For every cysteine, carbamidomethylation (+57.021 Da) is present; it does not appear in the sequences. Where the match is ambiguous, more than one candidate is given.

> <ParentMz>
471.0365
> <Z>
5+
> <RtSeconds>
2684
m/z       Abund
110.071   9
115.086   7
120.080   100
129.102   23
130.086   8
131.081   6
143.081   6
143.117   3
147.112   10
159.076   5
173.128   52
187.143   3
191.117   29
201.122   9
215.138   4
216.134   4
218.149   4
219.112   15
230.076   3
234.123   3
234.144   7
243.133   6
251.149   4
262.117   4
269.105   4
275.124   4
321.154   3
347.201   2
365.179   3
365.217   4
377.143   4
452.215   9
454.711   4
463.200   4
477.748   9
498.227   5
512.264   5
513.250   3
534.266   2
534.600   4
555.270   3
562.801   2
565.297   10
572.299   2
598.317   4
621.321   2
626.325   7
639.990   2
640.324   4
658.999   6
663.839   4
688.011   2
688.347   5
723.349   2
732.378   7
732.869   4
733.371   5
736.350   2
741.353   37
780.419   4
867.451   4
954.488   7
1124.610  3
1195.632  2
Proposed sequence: FAASGGFLHHMAGLSSSKLSMSK (0.99)
Mods: none; Molecular formula: C103H163N29O30S2; Monoisotopic mass: 2350.1562 Da; Mass error: -4.3 ppm; Intensity explained: 76%; Cleavages seen: 18 of 22; Taxon: Homo sapiens; Order not shown by the fragments: F1-A2, G6-L8, G13-L14
Peaks accounted for: Imm-F at 120.080, internal LS-CO at 173.128, a2 at 191.117, y1-H2O at 129.102, b2 at 219.112, y1 at 147.112, y5 at 565.297, internal LS at 201.122, y4 at 452.215, Imm-H at 110.071, y9^2+ at 477.748, y1-NH3 at 130.086, y2 at 234.144, internal AA-CO at 115.086, y14^2+ at 732.378, y9 at 954.488, internal AS-CO at 131.081, internal AA at 143.081, y19^3+ at 658.999, b8-H2O at 733.371, internal AS at 159.076, y2-H2O at 216.134, internal HM at 269.105, internal HH at 275.124, y13^2+ at 663.839, y7 at 780.419, internal LH at 251.149, y12^2+ at 598.317, y8 at 867.451, y18^3+ M+1 at 640.324, internal GGF at 262.117, y3 at 365.179, b10^2+ at 513.250, y12 at 1195.632, y15^3+ at 534.266, y18^3+ at 639.990, y6^2+ at 347.201, y11^2+ at 562.801, y20^3+ at 688.011

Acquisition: The sample was sourced from Homo sapiens. Enzyme: trypsin. Fragmentation was done with HCD.